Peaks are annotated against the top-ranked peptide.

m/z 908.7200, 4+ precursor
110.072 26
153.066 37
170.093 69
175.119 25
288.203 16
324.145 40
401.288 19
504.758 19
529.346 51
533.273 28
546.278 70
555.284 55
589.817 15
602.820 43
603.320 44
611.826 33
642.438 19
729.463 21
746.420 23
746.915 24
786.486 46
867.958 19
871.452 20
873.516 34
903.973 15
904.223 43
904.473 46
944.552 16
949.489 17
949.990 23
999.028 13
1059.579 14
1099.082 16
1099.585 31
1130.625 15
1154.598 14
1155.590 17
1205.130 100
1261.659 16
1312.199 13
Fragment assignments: 1205.13: y20(2+), 904.47: prec-NH3(4+), 603.32: b11-H2O(2+), 904.22: prec-H2O(4+), 1099.59: y18(2+) M+1, 110.07: imm H, 175.12: y1, 746.92: y11(2+) M+1, 746.42: y11(2+), 949.99: b17(2+) M+1, 867.96: b16(2+), 949.49: b17(2+), 1099.08: y18(2+), 1261.66: y21(2+), 1154.60: y30(3+), 999.03: y16(2+), 1312.20: y22(2+)
Best hit: [Acetyl]-QEATVLTSHTLPDSLVYGADWSWLLFRSLQR (90%)
Modifications: acetylation on the N-terminus
Molecular formula: C166H251N43O49
Share of listed intensity explained: 41%
Source protein: Diphthine methyltransferase (DPH7, Q9BTV6)
Residues: 320-350
Taxon: Homo sapiens
Observed mass: 3630.851 Da

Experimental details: Sample origin: Homo sapiens. The protease used was trypsin. MS2 fragmentation method: HCD.